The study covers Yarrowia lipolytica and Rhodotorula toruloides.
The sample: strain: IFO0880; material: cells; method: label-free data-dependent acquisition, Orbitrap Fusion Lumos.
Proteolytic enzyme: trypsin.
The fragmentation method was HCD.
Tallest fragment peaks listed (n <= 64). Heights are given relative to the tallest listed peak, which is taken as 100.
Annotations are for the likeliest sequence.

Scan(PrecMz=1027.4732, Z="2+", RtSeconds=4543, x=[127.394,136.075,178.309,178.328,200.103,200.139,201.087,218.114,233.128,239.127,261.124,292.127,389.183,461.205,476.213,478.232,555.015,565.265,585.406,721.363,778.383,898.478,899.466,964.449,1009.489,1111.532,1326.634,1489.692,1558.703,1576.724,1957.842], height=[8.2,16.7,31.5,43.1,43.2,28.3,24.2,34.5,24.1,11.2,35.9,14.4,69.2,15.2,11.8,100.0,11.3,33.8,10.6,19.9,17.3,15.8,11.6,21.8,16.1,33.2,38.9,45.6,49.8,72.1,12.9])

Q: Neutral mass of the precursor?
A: 2052.932 Da = 2 × (m/z − 1.00728).

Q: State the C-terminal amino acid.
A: A, that is, alanine.

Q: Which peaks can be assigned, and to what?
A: 136.075: Y immonium | 200.103: y2-H2O | 200.139: a2 | 201.087: y2-NH3 | 218.114: y2 | 233.128: internal PY-CO | 261.124: internal PY | 389.183: internal PYQ | 461.205: y4-NH3 | 476.213: internal QYSP | 478.232: y4 | 565.265: y5 | 721.363: b6 | 778.383: b7 | 1111.532: b9 | 1326.634: b11 | 1489.692: b12 | 1558.703: b13-H2O | 1576.724: b13

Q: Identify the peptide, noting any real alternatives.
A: NILENHGWFSQYSPYQA
Estimated confidence: 0.99

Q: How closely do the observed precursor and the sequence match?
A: The theoretical value, m/z 1027.4738, yields a relative error of -0.6 ppm.